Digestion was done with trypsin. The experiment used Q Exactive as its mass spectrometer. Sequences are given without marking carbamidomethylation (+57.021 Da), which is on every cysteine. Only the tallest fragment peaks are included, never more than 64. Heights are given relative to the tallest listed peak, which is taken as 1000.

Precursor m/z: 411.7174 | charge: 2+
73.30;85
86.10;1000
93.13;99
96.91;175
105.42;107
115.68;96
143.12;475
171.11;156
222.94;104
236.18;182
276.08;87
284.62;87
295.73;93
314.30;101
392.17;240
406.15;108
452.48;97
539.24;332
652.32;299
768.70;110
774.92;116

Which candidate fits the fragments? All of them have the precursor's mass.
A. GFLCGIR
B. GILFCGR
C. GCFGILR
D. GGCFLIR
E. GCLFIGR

Answer: B (GILFCGR).

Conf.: 95%
Ion assignments:
86.10: immonium L/I
143.12: a2
171.11: b2
392.17: y3
539.24: y4
652.32: y5